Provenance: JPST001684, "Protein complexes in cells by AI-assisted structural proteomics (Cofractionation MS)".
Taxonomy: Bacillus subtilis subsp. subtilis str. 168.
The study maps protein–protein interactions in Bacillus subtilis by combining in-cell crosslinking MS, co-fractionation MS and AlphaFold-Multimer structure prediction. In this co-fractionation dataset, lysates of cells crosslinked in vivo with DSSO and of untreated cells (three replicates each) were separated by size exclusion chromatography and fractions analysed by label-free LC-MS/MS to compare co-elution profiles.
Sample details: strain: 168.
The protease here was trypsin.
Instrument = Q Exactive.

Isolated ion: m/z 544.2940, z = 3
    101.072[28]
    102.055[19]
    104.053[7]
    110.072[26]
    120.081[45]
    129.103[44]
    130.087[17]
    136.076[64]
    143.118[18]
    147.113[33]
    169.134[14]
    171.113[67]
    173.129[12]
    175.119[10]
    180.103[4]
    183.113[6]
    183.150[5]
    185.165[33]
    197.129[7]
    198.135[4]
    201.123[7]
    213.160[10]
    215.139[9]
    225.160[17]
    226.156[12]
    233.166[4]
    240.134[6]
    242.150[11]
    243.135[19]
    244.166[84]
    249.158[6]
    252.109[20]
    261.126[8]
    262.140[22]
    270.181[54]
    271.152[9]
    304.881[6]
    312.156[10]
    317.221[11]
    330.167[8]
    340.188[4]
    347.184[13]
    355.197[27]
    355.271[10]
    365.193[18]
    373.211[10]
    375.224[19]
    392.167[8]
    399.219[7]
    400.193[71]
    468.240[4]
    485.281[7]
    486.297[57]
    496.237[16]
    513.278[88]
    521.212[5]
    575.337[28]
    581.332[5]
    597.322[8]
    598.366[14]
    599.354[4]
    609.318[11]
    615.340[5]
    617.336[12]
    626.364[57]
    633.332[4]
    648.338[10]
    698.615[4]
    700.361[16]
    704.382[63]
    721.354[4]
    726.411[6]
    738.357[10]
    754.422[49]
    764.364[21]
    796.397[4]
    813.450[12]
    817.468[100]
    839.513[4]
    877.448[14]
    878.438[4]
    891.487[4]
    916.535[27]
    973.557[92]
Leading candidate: RNEILQLM[Oxidation]MIEPK
How sure: 70%
Alternative assignments: RNEILQLMM[Oxidation]IEPK [30%]
The site of the modification is ambiguous.
From protein: Vegetative protein 296 (sufC, P80866)
Assignments (best match): {"y1": 147.113, "y2": 244.166, "y3": 373.211, "y4": 486.297, "y5": 617.336, "y6": 764.364, "y7": 877.448, "b2": 271.152, "b3": 400.193, "b4": 513.278, "b5": 626.364, "b6": 754.422, "y1-H2O": 129.103, "y1-NH3": 130.087, "y2-H2O": 226.156, "y3-H2O": 355.197, "y7-CH4SO": 813.450, "a4": 485.281, "a5": 598.366, "internal IEP": 340.188, "internal LM[Oxidation]M": 392.167, "internal M[Oxidation]MIE": 521.212, "Q immonium": 101.072, "E immonium": 102.055, "M immonium": 104.053}